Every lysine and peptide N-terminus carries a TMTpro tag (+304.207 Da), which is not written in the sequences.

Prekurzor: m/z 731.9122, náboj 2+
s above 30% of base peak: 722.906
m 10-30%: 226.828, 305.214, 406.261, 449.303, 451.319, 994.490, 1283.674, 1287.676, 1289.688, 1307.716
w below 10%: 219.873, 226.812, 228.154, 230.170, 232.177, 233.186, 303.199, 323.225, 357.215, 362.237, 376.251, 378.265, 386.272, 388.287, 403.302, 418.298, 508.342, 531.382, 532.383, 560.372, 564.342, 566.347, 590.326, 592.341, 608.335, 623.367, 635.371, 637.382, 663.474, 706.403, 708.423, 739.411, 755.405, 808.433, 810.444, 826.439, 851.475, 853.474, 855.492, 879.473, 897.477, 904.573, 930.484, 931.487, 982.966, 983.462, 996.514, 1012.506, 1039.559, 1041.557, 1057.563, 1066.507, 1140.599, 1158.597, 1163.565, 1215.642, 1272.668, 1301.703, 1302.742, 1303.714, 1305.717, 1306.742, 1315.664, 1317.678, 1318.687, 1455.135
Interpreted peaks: y1 +K 451.319 | y2 +D 566.347 | y3 +A 637.382 | y4 +A 708.423 | y5 +F 855.492 | y6 +W[Oxidation] 1057.563 | b1 +T 406.261 | b2 +W[Oxidation] 608.335 | b3 +F 755.405 | b4 +A 826.439 | b5 +A 897.477 | b6 +D 1012.506 | y6-H2O 1039.559 | b2-H2O 590.326 | b4-H2O 808.433 | b5-H2O 879.473 | b6-H2O 994.490 | a1 378.265 | prec-H2O²⁺ 722.906 | cleaved tag 305.214
Sequence: TW[Oxidation]FAADK
Confidence: 0.90
Modified residues: oxidation on W2 | Molecular formula: C56[13C]14H105N11[15N]4O18 | Matched intensity: 43% | Bonds covered: 6 of 6 | Measured neutral mass: 1461.810 Da

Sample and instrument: Enzyme used for proteolysis: trypsin. The peptides were measured on Orbitrap Fusion Lumos.